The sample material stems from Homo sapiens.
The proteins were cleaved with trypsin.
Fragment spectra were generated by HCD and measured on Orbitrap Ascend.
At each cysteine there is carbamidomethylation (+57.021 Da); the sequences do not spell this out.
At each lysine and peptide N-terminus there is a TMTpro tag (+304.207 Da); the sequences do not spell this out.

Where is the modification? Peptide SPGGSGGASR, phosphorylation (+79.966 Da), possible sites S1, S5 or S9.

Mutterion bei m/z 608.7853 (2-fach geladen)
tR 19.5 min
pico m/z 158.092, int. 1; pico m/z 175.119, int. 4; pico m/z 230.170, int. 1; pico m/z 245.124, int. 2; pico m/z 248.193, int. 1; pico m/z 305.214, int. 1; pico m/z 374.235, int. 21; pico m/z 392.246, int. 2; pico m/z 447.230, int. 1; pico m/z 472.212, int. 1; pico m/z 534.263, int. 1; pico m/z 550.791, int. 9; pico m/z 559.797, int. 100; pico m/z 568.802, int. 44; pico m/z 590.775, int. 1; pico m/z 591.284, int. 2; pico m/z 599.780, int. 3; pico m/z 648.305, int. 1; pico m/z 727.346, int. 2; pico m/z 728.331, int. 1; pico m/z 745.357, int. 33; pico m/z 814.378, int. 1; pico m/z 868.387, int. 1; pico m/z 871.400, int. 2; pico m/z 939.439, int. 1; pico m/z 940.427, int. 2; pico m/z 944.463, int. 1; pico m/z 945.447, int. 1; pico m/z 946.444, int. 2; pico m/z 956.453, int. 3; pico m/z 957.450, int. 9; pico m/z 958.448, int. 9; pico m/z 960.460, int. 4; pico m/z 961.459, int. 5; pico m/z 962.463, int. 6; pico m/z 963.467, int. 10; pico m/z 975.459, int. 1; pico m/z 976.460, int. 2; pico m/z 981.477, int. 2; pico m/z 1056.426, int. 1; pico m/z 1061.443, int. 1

The modification sits at S1, so the peptide is S[Phospho]PGGSGGASR. Checked against b(1) at 472.212, y(7) at 591.284 and y(9) at 745.357: S1 fits, no fit for S5. The fragment evidence, b(1) at 472.212, y(7) at 591.284 and y(9) at 745.357, agrees with S1 but not with S9.

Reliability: 99%
Labelled peaks: y(1)-17 at 158.092, y(1) at 175.119, y(2)-17 at 245.124, cleaved tag at 305.214, y(5) at 447.230, b(1) at 472.212, y(6) at 534.263, precursor-98^2 at 559.797, y(7) at 591.284, precursor-18^2 at 599.780, y(8) at 648.305, y(9)-18 at 727.346, y(9)-17 at 728.331, y(9) at 745.357